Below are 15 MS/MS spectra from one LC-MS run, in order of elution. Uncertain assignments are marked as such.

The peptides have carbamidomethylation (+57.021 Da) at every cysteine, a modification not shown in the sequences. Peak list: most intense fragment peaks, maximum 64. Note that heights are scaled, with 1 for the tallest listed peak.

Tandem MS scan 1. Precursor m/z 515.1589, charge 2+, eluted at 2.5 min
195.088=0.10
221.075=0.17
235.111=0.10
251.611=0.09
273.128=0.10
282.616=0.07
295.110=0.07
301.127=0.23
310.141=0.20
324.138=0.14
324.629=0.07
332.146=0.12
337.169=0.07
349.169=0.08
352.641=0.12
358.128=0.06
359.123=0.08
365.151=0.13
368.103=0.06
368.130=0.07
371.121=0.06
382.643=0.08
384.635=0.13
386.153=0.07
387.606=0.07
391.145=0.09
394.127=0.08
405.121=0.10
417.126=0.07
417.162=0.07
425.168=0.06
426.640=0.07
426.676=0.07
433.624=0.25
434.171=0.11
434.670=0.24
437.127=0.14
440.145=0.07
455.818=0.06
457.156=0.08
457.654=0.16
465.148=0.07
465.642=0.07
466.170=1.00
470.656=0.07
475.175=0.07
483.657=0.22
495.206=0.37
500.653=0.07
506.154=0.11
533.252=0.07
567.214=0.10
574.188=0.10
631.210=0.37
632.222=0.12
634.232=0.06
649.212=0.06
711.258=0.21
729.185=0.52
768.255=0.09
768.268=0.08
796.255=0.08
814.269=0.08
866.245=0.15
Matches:
  YHGHS[+79.9663]M[+15.9949]SD, 95%
Calculated monoisotopic mass: 1028.3059 Da | Measured neutral mass: 1028.303 Da | Termini: one end was not made by the enzyme | Residues whose order the peaks leave open: G3-H4, S5-M6, S7-D8
Fragment ions: 195.09 int(HG); 221.08 y2; 282.62 b5-H3PO4^2; 301.13 b2; 332.15 int(HGH); 384.64 y7-H3PO4^2; 405.12 b6^2; 433.62 y7^2; 437.13 y4-H3PO4; 466.17 precursor-H3PO4^2; 495.21 b4; 506.15 precursor-H2O^2; 574.19 y5-H3PO4; 631.21 y6-H3PO4; 711.26 b6-H3PO4; 729.19 y6; 768.27 y7-H3PO4; 866.25 y7

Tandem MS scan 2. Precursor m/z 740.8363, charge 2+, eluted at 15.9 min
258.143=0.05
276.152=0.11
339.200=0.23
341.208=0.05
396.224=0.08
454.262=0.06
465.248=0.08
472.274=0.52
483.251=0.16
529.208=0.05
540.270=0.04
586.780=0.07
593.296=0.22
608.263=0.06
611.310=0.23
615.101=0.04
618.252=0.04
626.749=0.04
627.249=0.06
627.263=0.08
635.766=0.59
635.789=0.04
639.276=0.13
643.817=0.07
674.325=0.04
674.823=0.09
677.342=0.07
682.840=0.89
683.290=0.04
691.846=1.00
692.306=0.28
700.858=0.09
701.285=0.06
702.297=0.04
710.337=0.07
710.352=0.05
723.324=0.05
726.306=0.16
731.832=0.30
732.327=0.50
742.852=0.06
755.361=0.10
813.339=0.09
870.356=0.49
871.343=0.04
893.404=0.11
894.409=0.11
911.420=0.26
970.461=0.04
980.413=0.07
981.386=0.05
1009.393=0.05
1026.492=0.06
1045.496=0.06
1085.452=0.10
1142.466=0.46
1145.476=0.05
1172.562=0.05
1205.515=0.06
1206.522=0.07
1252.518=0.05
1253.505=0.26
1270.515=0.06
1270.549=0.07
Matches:
  PIQGSQGSSS[+79.9663]PVEK, 80%
  PIQGSQGSS[+79.9663]SPVEK, 15%
Same sequence; the site is what is uncertain.
Measured neutral mass: 1479.658 Da
Fragment ions, assuming the first: 258.14 y2-H2O; 276.15 y2; 339.20 b3; 396.22 b4; 454.26 y4-H2O; 465.25 b5-H2O; 472.27 y4; 483.25 b5; 586.78 y12-H3PO4^2; 593.30 b6-H2O; 611.31 b6; 626.75 y12-H2O^2; 627.25 y12-NH3^2; 635.77 y12^2; 639.28 y5; 683.29 y13-H2O^2; 691.85 precursor-H3PO4^2; 692.31 y13^2; 726.31 y6; 731.83 precursor-H2O^2; 732.33 precursor-NH3^2; 755.36 b8; 813.34 y7; 870.36 y8; 911.42 b10-H3PO4; 980.41 y9-H2O; 981.39 y9-NH3; 1009.39 b10; 1085.45 y10; 1142.47 y11; 1172.56 y12-H3PO4; 1205.52 b12; 1206.52 b12 isotope; 1252.52 y12-H2O; 1253.51 y12-NH3; 1270.52 y12

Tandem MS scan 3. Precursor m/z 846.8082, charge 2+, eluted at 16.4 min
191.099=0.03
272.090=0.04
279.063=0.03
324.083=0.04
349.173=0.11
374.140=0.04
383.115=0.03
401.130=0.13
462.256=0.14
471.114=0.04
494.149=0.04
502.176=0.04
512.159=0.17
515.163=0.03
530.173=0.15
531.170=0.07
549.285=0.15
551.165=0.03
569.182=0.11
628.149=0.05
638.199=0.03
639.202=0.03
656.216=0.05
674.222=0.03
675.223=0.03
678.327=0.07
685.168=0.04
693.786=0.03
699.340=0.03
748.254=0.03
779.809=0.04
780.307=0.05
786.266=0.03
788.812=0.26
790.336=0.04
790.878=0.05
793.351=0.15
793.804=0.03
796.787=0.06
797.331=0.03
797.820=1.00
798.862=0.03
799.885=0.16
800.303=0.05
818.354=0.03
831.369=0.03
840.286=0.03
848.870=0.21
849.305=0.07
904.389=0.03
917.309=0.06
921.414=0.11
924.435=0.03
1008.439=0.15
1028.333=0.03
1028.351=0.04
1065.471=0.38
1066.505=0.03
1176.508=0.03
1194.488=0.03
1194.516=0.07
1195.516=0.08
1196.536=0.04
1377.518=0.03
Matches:
  SS[+79.9663]DEEGSQDESLDSK, 50%
  S[+79.9663]SDEEGSQDESLDSK, 50%
Same sequence; the site is what is uncertain.
Measured neutral mass: 1691.602 Da
Fragment ions, assuming the first: 272.09 b3-H3PO4; 349.17 y3; 401.13 b4-H3PO4; 462.26 y4; 530.17 b5-H3PO4; 549.29 y5; 628.15 b5; 674.22 b7-H3PO4; 678.33 y6; 685.17 b6; 793.35 y7; 797.82 precursor-H3PO4^2; 904.39 y8-NH3; 917.31 b9-H3PO4; 921.41 y8; 1008.44 y9; 1065.47 y10; 1176.51 y11-H2O; 1194.52 y11; 1195.52 y11 isotope

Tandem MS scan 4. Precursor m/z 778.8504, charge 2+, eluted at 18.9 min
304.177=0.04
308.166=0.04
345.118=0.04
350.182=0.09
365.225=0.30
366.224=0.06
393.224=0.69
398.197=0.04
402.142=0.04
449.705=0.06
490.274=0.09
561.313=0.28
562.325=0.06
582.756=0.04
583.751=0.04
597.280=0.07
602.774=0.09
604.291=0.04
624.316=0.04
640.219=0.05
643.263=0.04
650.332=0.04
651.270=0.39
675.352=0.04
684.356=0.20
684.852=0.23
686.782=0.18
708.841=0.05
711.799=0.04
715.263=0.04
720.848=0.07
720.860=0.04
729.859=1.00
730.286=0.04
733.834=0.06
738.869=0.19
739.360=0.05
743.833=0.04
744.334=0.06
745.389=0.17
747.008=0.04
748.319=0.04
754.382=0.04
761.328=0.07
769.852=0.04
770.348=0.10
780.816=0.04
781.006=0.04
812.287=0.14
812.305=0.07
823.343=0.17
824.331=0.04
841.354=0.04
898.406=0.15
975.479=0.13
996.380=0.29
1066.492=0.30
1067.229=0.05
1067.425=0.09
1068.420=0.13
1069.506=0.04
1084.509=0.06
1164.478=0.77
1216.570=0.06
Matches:
  ALAHPAPSPGSCS[+79.9663]PK, 55%
  ALAHPAPSPGS[+79.9663]CSPK, 30%
Same sequence; the site is what is uncertain.
Measured neutral mass: 1555.686 Da
Fragment ions, assuming the first: 365.23 a4; 393.22 b4; 402.14 int(PGSC); 449.71 y9-H3PO4^2; 490.27 b5; 561.31 b6; 640.22 y5-H2O; 651.27 y12^2; 686.78 y13^2; 729.86 precursor-H3PO4^2; 745.39 b8; 769.85 precursor-H2O^2; 770.35 precursor-NH3^2; 812.31 y7; 898.41 y9-H3PO4; 996.38 y9; 1066.49 y11-H3PO4; 1067.43 y10; 1164.48 y11

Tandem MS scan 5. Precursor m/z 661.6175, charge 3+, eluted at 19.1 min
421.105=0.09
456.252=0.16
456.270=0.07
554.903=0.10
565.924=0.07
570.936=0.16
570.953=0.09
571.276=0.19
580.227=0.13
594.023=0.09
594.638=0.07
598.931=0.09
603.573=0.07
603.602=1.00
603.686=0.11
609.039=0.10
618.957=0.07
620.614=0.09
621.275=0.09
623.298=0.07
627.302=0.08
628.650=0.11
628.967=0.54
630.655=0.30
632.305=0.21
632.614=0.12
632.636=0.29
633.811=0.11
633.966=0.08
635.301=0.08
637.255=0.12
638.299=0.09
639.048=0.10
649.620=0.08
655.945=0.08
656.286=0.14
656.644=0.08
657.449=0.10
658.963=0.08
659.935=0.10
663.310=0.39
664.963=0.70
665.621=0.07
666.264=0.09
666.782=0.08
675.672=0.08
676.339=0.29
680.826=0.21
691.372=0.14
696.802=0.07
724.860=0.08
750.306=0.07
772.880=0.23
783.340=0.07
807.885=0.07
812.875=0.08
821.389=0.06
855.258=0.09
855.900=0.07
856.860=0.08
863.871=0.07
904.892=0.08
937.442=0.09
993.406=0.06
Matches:
  SSPS[+79.9663]PSPGQASETPHPRPS, 60%
  SS[+79.9663]PSPSPGQASETPHPRPS, 10%
  SSPSPS[+79.9663]PGQASETPHPRPS, 5%
Same sequence; the site is what is uncertain.
Measured neutral mass: 1981.831 Da
Fragment ions, assuming the first: 421.11 b4-H2O; 456.25 y4; 603.60 y17^3; 623.30 y12-H2O^2; 628.97 precursor-H3PO4^3; 632.31 y12^2; 655.95 precursor-NH3^3; 680.83 y13^2; 855.90 y17-H3PO4^2; 904.89 y17^2

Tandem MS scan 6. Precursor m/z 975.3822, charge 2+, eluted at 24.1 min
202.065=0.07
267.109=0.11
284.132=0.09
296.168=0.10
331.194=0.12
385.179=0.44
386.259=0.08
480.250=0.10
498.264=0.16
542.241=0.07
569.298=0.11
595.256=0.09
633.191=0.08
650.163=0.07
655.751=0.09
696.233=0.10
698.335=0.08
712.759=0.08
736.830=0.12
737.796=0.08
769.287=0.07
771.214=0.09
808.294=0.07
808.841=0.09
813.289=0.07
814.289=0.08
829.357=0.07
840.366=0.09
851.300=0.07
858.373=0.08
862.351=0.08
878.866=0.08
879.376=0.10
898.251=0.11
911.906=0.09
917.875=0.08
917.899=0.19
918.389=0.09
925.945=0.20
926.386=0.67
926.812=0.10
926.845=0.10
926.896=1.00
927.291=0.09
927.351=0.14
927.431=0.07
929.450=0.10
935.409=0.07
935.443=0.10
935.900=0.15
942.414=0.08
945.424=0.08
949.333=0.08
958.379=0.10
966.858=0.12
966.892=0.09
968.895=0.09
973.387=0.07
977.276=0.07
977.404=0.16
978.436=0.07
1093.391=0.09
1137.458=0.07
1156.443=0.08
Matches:
  KQS[+79.9663]DSSTYDCEAITQH, 40%
  KQSDS[+79.9663]STYDCEAITQH, 30%
  KQSDSS[+79.9663]TYDCEAITQH, 20%
  KQSDSST[+79.9663]YDCEAITQH, 10%
Same sequence; the site is what is uncertain.
Measured neutral mass: 1948.750 Da
Fragment ions, assuming the first: 267.11 y2-NH3; 284.13 y2; 385.18 y3; 480.25 y4-H2O; 498.26 y4; 569.30 y5; 698.34 y6; 814.29 b7; 840.37 y7-H2O; 858.37 y7; 862.35 y15-H3PO4^2; 879.38 b8-H3PO4; 926.39 precursor-H3PO4^2; 926.90 precursor-H3PO4^2 isotope; 966.86 precursor-NH3^2; 973.39 y8

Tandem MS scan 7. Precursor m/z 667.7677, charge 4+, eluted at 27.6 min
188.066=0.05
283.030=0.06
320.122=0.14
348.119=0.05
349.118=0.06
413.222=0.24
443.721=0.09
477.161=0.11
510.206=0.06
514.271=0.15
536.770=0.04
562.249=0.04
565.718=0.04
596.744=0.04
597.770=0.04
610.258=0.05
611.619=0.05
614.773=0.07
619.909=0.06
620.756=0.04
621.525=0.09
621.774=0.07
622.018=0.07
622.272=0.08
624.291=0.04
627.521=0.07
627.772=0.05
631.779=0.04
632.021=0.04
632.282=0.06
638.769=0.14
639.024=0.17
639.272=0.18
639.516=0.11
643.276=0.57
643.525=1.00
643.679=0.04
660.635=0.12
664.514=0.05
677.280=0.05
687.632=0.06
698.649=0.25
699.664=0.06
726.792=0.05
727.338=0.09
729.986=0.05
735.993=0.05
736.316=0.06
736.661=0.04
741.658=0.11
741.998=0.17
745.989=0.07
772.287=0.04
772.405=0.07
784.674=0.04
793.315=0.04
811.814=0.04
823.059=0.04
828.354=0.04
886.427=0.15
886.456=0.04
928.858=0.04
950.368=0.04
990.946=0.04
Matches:
  DS[+79.9663]YENFNQHHEDSVDGSLTHTR, 98%
Calculated monoisotopic mass: 2667.0623 Da | Measured neutral mass: 2667.042 Da | Termini: one end was not made by the enzyme | Residues whose order the peaks leave open: D1-S2, N7-H9, H10-D12, S13-V14, D15-L18, H20-R22
Fragment ions: 283.03 b2; 348.12 b3-H3PO4; 413.22 y3; 443.72 y8^2; 477.16 b4-H3PO4; 514.27 y4; 536.77 y10^2; 611.62 y16^3; 643.28 precursor-H3PO4^4; 643.53 precursor-H3PO4^4 isotope; 660.64 y17^3; 698.65 y18^3; 727.34 y13^2; 741.66 y19^3; 742.00 y19^3 isotope; 793.32 b13-H3PO4^2; 886.43 y8; 928.86 b16-H3PO4^2

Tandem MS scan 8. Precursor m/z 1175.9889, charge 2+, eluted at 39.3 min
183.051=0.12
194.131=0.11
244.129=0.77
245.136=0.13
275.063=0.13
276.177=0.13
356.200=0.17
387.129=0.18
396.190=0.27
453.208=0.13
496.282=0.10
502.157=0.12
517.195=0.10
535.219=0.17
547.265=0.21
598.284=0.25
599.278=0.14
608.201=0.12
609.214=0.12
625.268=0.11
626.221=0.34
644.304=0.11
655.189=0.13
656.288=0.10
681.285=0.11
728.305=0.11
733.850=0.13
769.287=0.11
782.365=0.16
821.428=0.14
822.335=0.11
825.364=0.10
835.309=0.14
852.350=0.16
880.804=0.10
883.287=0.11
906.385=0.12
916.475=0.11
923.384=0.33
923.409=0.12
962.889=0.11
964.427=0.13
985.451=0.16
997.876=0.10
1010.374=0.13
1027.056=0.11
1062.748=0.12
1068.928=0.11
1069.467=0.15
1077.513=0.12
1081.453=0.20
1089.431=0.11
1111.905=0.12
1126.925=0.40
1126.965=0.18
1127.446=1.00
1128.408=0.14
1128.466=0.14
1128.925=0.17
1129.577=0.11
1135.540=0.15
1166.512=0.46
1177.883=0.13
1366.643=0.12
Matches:
  TASISSS[+79.9663]PSEGTPTVGSYGCTPQ, 20%
  TASISSSPSEGT[+79.9663]PTVGSYGCTPQ, 20%
  TASISSSPS[+79.9663]EGTPTVGSYGCTPQ, 15%
Same sequence; the site is what is uncertain.
Measured neutral mass: 2349.963 Da
Fragment ions, assuming the first: 244.13 y2; 547.27 b6; 1069.47 y10; 1166.51 y11

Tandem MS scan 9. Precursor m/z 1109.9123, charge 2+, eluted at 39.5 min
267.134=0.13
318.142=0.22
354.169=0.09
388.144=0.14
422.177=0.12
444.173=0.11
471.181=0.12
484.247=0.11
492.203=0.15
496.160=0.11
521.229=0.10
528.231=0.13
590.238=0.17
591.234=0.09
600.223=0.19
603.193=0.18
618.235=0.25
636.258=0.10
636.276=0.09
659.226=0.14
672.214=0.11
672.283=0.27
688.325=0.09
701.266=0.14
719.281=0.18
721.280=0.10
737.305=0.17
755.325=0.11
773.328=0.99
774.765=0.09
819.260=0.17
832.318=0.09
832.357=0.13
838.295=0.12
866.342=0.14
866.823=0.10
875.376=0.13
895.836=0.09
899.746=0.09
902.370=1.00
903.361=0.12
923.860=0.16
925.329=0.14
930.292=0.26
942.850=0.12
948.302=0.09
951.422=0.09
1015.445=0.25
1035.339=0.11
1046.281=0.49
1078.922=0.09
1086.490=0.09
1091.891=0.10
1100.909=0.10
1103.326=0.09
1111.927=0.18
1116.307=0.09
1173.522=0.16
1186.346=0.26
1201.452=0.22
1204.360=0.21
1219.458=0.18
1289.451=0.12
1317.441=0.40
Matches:
  SHYAFHCPHCDFACS[+79.9663]NK via the M+1 peak, 30%
  S[+79.9663]HYAFHCPHCDFACSNK via the M+1 peak, 5%
Same sequence; the site is what is uncertain.
Measured neutral mass: 2217.810 Da (M+1 peak)
Fragment ions, assuming the first: 659.23 y5; 895.84 b14^2; 903.36 b7; 1100.91 precursor-NH3^2

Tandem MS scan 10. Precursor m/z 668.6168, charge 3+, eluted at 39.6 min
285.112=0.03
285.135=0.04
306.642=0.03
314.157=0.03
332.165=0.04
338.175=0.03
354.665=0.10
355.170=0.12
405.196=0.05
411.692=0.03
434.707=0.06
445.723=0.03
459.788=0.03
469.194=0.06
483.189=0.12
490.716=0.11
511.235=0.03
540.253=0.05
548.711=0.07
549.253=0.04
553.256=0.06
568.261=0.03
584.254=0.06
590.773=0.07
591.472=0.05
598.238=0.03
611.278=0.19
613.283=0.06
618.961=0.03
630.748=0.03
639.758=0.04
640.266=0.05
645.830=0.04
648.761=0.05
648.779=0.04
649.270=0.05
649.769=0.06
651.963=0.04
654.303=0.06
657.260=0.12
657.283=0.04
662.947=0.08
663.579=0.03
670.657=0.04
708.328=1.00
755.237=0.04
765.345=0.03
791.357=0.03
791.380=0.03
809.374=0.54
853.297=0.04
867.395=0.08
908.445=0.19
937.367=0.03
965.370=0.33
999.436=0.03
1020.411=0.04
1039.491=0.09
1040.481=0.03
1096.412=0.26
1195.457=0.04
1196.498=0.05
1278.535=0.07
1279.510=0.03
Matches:
  FHDTSS[+79.9663]PLMVTPPSAEAH, 60%
  FHDTS[+79.9663]SPLMVTPPSAEAH, 20%
  FHDT[+79.9663]SSPLMVTPPSAEAH, 10%
Same sequence; the site is what is uncertain.
Measured neutral mass: 2002.829 Da
Fragment ions, assuming the first: 285.14 b2; 332.17 int(MVT); 354.67 y7^2; 405.20 y8^2; 445.72 y9-H2O^2; 483.19 b8^2; 511.24 y10-H2O^2; 548.71 b9^2; 549.25 b10-H3PO4^2; 553.26 int(PPSAEA); 598.24 b10^2; 611.28 y6; 639.76 b11-H2O^2; 640.27 b11-H2O^2 isotope; 648.78 b11^2; 657.26 b6-H3PO4; 662.95 precursor-NH3^3; 708.33 y7; 755.24 b6; 791.38 y8-H2O; 809.37 y8; 867.40 b8-H3PO4; 908.45 y9; 965.37 b8; 1039.49 y10; 1096.41 b9; 1278.54 b11-H2O

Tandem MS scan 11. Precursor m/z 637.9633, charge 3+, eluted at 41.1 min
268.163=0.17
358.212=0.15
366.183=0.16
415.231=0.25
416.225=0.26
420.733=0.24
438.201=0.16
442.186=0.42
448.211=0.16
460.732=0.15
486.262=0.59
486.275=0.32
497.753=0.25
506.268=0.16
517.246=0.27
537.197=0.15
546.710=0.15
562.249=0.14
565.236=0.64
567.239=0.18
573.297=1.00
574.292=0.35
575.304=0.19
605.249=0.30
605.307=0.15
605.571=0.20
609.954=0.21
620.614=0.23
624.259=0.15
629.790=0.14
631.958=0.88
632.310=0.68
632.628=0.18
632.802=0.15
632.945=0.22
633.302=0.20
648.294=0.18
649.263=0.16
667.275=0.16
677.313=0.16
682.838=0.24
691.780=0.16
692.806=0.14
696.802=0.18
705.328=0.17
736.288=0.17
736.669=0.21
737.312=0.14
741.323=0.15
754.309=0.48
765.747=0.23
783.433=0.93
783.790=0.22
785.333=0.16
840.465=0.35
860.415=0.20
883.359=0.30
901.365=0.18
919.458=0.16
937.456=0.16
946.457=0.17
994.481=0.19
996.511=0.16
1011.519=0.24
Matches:
  RES[+79.9663]LTSFGNGPLSAGGPGK, 85%
  RESLT[+79.9663]SFGNGPLSAGGPGK, 10%
Same sequence; the site is what is uncertain.
Calculated monoisotopic mass: 1910.8888 Da | Measured neutral mass: 1910.868 Da | Residues whose order the peaks leave open: R1-T5, G8-N9, P11-L12, G16-K19
Fragment ions, assuming the first: 268.16 int(GPL); 358.21 y4; 415.23 y5; 420.73 y10^2; 442.19 b7-H2O^2; 486.26 y6; 497.75 y12-NH3^2; 506.27 y12^2; 565.24 b10^2; 573.30 y7; 605.25 b11-NH3^2; 605.31 precursor-H3PO4^3; 631.96 precursor-H2O^3; 649.26 b5-H2O; 667.28 b5; 736.29 b6-H2O; 754.31 b6; 783.43 y9; 840.47 y10; 860.42 b8-H3PO4; 883.36 b7-H2O; 901.37 b7; 937.46 y11-NH3; 994.48 y12-NH3; 1011.52 y12

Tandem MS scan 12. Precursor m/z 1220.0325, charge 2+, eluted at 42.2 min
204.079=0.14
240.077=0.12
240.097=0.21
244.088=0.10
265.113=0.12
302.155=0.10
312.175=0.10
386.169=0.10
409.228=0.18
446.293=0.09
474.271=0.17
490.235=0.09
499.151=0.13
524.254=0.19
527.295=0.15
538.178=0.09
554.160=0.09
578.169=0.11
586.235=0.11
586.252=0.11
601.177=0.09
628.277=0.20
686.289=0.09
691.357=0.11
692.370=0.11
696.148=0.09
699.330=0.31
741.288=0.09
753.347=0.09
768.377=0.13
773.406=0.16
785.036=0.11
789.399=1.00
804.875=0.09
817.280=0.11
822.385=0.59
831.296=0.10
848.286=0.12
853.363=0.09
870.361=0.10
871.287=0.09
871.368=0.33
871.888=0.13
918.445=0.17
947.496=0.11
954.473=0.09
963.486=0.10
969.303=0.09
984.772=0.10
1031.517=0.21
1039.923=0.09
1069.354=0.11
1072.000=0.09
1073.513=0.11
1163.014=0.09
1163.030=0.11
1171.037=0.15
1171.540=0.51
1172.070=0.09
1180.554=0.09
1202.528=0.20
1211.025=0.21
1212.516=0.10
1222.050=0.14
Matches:
  CQEN[+0.9840]GQELS[+79.9663]PIALEPGPEPHR, 50%
  CQENGQELS[+79.9663]PIALEPGPEPHR via the M+1 peak, 15%
  CQENGQ[+0.9840]ELS[+79.9663]PIALEPGPEPHR, 5%
  CQ[+0.9840]ENGQELS[+79.9663]PIALEPGPEPHR, 5%
A deamidated peptide is hard to tell from a heavier isotope of the unmodified one.
Measured neutral mass: 2438.050 Da
Fragment ions, assuming the first: 312.18 y2; 409.23 y3; 691.36 y13-H3PO4^2; 789.40 y7; 918.45 y8; 1031.52 y9; 1171.04 precursor-H3PO4^2; 1211.03 precursor-H2O^2

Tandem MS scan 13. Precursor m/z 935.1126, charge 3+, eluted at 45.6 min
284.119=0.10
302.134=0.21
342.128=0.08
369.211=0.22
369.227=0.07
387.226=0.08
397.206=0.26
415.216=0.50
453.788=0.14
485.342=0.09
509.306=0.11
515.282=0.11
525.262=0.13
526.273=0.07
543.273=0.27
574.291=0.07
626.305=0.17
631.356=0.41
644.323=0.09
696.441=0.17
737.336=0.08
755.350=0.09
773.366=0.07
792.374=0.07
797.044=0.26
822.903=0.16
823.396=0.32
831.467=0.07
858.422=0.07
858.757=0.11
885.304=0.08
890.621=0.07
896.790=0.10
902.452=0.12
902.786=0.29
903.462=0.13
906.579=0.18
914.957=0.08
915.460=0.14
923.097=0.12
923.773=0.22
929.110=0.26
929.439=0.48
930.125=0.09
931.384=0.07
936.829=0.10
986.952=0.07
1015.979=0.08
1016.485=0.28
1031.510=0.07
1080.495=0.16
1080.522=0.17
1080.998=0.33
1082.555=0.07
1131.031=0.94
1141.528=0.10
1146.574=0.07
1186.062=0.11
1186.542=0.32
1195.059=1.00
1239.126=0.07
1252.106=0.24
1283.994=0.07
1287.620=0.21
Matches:
  ETAIQTEDSAISES[+79.9663]PEEPLPNLKPK, 75%
  ETAIQTEDSAIS[+79.9663]ESPEEPLPNLKPK, 15%
Same sequence; the site is what is uncertain.
Measured neutral mass: 2802.316 Da
Fragment ions, assuming the first: 284.12 b3-H2O; 302.13 b3; 387.23 a4; 397.21 b4-H2O; 415.22 b4; 453.79 y8^2; 485.34 y4; 509.31 y9-H2O^2; 515.28 a5; 525.26 b5-H2O; 543.27 b5; 626.31 b6-H2O; 631.36 y11^2; 644.32 b6; 696.44 y6; 755.35 b7-H2O; 773.37 b7; 822.90 y14^2; 902.45 precursor-H3PO4^3; 902.79 precursor-H3PO4^3 isotope; 906.58 y8; 914.96 y16^2; 915.46 y16^2 isotope; 929.11 precursor-H2O^3; 929.44 precursor-NH3^3; 1015.98 y18^2; 1031.51 y19-H3PO4^2; 1080.52 y19^2; 1131.03 y20^2; 1141.53 b11-H2O; 1186.06 y21-H2O^2; 1186.54 y21-NH3^2; 1195.06 y21^2

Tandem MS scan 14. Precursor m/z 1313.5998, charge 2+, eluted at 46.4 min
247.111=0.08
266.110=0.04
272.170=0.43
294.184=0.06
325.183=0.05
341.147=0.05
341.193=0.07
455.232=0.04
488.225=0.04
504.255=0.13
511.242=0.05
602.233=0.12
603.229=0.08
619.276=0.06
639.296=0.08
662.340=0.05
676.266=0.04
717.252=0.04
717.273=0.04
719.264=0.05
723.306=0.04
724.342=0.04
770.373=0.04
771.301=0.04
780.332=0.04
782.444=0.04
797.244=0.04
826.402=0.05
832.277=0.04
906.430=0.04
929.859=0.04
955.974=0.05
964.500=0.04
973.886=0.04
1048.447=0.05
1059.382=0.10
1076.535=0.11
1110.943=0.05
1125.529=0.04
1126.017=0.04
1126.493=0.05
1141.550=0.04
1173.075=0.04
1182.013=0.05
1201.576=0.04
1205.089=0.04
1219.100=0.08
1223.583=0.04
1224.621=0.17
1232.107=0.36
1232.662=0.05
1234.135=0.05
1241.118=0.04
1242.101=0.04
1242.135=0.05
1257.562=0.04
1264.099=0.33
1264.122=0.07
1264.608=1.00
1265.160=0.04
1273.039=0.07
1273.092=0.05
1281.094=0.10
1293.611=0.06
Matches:
  M[+15.9949]VEPENAVTITPLRPEDDYS[+79.9663]PR via the M+1 peak, 85%
Calculated monoisotopic mass: 2624.1829 Da | Measured neutral mass: 2625.185 Da (M+1 peak) | Residues whose order the peaks leave open: M1-V2, P4-T11, P12-E16, Y19-S20, P21-R22
Fragment ions: 247.11 b2; 272.17 y2; 341.15 int(PEN); 341.19 y3-H3PO4; 504.26 y4-H3PO4; 602.23 y4; 619.28 y5-H3PO4; 717.25 y5; 832.28 y6; 1076.54 y19-H3PO4^2; 1125.53 y19^2; 1201.58 b11; 1264.10 precursor-H3PO4^2; 1264.61 precursor-H3PO4^2 isotope; 1281.09 precursor-CH4SO^2

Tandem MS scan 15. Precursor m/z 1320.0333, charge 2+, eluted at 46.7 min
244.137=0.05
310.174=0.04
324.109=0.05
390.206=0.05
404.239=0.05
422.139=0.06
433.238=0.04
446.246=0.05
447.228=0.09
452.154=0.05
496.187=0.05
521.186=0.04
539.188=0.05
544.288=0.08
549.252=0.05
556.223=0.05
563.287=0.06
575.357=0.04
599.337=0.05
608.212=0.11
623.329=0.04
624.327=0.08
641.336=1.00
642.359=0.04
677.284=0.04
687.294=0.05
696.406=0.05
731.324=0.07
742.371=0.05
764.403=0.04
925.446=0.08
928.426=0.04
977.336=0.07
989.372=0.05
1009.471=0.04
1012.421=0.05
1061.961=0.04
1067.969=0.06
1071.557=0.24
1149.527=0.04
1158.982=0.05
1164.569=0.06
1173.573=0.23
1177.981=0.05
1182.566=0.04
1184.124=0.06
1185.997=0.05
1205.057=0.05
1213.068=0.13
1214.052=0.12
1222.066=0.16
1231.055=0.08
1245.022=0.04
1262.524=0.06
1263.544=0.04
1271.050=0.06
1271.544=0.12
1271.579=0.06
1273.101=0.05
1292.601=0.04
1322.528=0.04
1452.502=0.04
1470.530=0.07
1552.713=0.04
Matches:
  RS[+79.9663]QSS[+79.9663]S[+79.9663]QGDNPLAPGYLPPHYK, 35%
  RS[+79.9663]QS[+79.9663]SS[+79.9663]QGDNPLAPGYLPPHYK, 30%
  RSQS[+79.9663]S[+79.9663]S[+79.9663]QGDNPLAPGYLPPHYK, 15%
  RS[+79.9663]QS[+79.9663]S[+79.9663]SQGDNPLAPGYLPPHYK, 5%
Same sequence; the site is what is uncertain.
Measured neutral mass: 2638.052 Da
Fragment ions, assuming the first: 310.17 y2; 324.11 b2; 447.23 y3; 452.15 b3; 521.19 b4-H2O; 539.19 b4; 544.29 y4; 608.21 b5-H3PO4; 641.34 y5; 1071.56 y9; 1271.05 precursor-H3PO4^2; 1271.54 precursor-H3PO4^2 isotope; 1470.53 b13-H3PO4

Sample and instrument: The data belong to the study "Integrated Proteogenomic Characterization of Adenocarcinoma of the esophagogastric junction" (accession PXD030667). The biological source of the sample is Homo sapiens. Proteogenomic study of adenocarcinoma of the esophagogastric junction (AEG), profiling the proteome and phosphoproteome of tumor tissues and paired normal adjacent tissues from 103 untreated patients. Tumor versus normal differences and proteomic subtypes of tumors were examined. The sample was digested using trypsin. The spectra were recorded on autoflex.